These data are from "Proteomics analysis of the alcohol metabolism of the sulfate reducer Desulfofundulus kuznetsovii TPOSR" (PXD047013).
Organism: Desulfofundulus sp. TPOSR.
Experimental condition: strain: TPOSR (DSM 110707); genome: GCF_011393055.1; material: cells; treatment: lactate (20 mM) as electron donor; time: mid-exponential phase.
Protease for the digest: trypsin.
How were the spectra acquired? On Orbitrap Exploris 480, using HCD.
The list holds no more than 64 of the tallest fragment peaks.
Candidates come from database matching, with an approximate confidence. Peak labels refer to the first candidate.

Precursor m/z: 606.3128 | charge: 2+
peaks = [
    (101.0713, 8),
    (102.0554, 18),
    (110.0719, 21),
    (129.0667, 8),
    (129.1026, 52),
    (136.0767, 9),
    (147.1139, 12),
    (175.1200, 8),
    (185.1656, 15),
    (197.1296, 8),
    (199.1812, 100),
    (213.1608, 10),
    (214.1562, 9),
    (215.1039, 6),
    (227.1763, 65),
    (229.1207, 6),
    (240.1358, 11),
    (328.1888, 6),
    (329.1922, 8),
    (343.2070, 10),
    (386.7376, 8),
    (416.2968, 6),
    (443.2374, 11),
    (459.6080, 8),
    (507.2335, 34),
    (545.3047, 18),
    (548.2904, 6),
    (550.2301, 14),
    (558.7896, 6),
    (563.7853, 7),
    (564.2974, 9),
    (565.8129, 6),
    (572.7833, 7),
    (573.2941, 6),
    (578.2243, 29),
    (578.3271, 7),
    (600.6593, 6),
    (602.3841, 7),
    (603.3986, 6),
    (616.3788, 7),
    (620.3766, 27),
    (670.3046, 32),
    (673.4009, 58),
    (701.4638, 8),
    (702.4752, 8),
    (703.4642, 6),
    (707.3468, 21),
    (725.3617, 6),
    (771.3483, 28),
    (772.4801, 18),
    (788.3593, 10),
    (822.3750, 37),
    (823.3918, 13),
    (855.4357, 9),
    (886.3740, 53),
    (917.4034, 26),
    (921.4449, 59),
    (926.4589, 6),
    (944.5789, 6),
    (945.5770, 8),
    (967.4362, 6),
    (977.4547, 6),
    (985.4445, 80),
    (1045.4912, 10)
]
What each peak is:
mz,ion
175.12,y1
507.23,y5
670.30,y6
771.35,y7
886.37,y8
985.44,y9
227.18,b2
329.19,y3-CH4SO
443.24,y5-CH4SO
707.35,y7-CH4SO
822.38,y8-CH4SO
921.44,y9-CH4SO
967.44,y9-H2O
199.18,a2
328.19,int IVD
136.08,imm(Y)
Best hit: IIVDTYGGM(+15.99)AR (confidence 99%)
Molecular formula: C52H86N14O17S | Precursor error: +7.8 ppm | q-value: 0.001